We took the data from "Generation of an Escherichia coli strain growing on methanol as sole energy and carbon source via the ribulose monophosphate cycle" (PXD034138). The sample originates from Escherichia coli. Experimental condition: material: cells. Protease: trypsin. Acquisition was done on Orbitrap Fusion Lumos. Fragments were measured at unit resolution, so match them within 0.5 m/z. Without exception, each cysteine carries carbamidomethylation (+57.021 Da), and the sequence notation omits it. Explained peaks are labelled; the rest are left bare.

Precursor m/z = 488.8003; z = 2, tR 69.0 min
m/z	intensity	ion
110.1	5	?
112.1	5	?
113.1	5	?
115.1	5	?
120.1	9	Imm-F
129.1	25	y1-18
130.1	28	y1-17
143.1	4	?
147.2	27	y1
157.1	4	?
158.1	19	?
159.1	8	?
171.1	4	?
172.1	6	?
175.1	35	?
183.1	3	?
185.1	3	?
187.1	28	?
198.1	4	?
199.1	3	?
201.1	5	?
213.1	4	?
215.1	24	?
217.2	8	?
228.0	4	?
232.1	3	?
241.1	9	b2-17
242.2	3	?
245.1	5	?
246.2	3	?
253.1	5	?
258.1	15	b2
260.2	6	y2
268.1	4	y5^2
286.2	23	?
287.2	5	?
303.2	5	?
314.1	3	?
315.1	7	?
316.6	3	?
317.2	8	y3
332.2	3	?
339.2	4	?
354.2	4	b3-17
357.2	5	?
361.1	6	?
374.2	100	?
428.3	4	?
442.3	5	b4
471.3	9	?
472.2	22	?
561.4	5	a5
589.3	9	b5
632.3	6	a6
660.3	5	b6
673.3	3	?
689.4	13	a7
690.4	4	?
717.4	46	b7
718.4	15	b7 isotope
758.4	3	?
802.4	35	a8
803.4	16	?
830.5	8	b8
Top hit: TRLAFAGLK (secure)
Modified residues: none | Precursor mass error: -0.5 ppm | Matched intensity: 39% | Backbone bonds with an ion: 6 of 8 | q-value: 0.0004 | Order taken from the database: T1-R2, L3-A4